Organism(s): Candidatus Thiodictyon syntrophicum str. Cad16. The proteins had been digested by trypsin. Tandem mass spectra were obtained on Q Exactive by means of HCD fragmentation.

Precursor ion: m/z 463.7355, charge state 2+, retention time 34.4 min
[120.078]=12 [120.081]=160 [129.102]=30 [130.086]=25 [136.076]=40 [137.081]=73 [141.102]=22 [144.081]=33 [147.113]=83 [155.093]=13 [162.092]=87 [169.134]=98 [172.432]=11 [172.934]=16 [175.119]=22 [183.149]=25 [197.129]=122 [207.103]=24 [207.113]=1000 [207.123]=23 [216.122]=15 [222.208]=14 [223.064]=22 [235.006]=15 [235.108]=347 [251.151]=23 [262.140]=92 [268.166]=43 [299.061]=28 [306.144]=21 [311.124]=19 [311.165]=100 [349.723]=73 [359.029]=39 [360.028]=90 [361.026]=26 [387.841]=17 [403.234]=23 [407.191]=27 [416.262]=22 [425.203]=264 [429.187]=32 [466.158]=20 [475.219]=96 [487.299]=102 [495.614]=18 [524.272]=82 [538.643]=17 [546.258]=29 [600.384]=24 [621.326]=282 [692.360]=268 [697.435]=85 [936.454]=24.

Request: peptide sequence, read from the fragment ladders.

Precursor: m/z 463.7355; charge: 2+; neutral mass: 925.456 Da.

We read the y series from the C-terminus, starting from water plus a proton (19.018):
y1 147.113: +128.095 = K
y2 262.140: +115.027 = D
y3 425.203: +163.063 = Y
y4 524.272: +99.069 = V
y5 621.326: +97.054 = P
y6 692.360: +71.034 = A
Step from the final y ion to the whole peptide (MH+): 234.10 = perhaps A + Y, or F + S, or H + P (order unknown)

Here is the b series, read from the N-terminus and starting from a proton (1.007):
b2 235.108: +234.101 = perhaps A + Y, or F + S, or H + P (order unknown)
b3 306.144: +71.036 = A

Partial sequence: [234.101]APVYDK.

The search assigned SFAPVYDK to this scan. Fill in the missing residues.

SF weighs 234.100, for the gap of 234.101.
Peptide mass: 925.455 Da (calculated).

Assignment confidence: very strong
Ion assignments: 120.08 = imm. F, 129.10 = y1-H2O+, 130.09 = y1-NH3+, 136.08 = imm. Y, 147.11 = y1+, 169.13 = int. PV-CO, 197.13 = int. PV, 207.11 = a2+, 235.11 = b2+, 262.14 = y2+, 268.17 = int. APV, 306.14 = b3+, 311.17 = y5++, 407.19 = y3-H2O+, 425.20 = y3+, 475.22 = int. PVYD, 524.27 = y4+, 621.33 = y5+, 692.36 = y6+
Probably co-isolated: NDPLALQR/2 at m/z 463.76, with 175.12 = y1+, 416.26 = y3+, 487.30 = y4+, 600.38 = y5+, 697.44 = y6+